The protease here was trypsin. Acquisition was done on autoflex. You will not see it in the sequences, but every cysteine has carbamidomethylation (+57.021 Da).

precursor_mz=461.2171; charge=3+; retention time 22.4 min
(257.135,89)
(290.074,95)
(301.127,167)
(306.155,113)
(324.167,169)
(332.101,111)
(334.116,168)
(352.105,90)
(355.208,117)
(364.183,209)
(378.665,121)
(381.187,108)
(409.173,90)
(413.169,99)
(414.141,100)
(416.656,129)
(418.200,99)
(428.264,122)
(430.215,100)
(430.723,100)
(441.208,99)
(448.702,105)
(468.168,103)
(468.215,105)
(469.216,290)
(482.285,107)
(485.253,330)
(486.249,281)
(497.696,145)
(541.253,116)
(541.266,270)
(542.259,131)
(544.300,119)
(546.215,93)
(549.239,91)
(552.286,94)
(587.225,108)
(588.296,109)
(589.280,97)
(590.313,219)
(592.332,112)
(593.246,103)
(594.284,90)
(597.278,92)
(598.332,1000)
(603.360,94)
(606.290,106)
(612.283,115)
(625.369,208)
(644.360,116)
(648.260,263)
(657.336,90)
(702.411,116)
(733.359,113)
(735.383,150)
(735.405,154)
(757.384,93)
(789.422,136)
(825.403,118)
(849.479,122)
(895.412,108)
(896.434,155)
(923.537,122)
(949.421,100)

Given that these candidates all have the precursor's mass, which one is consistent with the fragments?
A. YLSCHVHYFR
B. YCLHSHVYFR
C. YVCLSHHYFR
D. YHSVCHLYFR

D, i.e. YHSVCHLYFR.

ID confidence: very high
Fragment matches:
- 598.332: y4
- 485.253: y3
- 469.216: b4-H2O
- 541.266: y8^2
- 324.167: int(HSV)
- 301.127: b2
- 735.405: y5
- 306.155: int(HSV-H2O)
- 895.412: y6
- 468.215: y3-NH3